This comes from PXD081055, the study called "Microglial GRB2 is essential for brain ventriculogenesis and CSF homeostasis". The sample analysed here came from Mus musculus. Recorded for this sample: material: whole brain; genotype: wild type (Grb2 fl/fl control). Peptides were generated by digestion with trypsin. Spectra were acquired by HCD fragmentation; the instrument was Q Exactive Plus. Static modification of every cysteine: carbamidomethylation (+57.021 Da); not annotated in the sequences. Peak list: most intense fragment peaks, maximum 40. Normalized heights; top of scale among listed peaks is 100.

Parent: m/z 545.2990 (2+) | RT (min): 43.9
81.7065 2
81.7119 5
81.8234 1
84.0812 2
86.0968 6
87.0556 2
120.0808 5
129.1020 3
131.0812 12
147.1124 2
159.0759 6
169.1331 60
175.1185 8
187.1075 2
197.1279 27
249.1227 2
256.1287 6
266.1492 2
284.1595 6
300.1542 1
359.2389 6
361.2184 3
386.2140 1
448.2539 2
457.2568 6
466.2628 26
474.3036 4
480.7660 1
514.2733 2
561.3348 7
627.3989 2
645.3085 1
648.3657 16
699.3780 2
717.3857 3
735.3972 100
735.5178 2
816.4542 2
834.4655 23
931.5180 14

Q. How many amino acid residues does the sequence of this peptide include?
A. Its length is 11 residues.

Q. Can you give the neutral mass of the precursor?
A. The value is 1088.583 Da, the product of (m/z − 1.00728) and 2.

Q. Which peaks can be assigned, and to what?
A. 175.1185 = y1, 361.2184 = y3, 474.3036 = y4, 561.3348 = y5, 648.3657 = y6, 735.3972 = y7, 834.4655 = y8, 931.5180 = y9, 466.2628 = y9(2+), 159.0759 = b2, 256.1287 = b3, 717.3857 = y7-H2O, 816.4542 = y8-H2O, 457.2568 = y9-H2O(2+), 131.0812 = a2, 169.1331 = int PV-CO, 187.1075 = int VS, 197.1279 = int PV, 266.1492 = int PVS-H2O, 284.1595 = int PVS, 86.0968 = imm. L/I

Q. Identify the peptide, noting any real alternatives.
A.
1) SAPVSSSLSVR 99%